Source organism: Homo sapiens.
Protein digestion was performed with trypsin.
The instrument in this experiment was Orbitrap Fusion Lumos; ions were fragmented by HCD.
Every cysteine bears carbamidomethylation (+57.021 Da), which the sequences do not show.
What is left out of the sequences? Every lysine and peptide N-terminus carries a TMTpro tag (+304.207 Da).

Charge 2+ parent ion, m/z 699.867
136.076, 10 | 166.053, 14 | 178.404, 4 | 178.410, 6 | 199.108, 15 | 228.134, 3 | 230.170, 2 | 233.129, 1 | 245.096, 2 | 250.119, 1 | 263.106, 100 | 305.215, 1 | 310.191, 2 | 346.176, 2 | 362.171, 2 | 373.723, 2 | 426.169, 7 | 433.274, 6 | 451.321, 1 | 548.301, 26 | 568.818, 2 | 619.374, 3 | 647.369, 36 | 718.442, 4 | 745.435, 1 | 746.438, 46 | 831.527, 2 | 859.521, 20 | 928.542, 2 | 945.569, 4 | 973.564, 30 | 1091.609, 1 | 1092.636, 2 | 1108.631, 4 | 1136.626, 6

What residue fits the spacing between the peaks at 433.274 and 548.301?
A difference of 115.027 is observed; it matches aspartate (D), residue mass 115.027.

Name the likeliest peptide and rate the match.
1. QDVVLNYPM(ox) (0.99)

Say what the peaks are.
y1: 166.053
y2: 263.106
y3: 426.169
b1: 433.274
b2: 548.301
b3: 647.369
b4: 746.438
b5: 859.521
b6: 973.564
b7: 1136.626
y2-CH4SO: 199.108
y2-H2O: 245.096
y3-CH4SO: 362.171
a3: 619.374
a4: 718.442
a5: 831.527
a6: 945.569
a7: 1108.631
internal LN: 228.134
Imm-Y: 136.076
whole tag: 305.215

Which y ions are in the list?
y1, y2 and y3.

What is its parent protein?
116 kDa U5 small nuclear ribonucleoprotein component (EFTUD2, Q15029), residues 964 to 972.

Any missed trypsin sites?
No.

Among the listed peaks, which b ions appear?
b1, b2, b3, b4, b5, b6 and b7.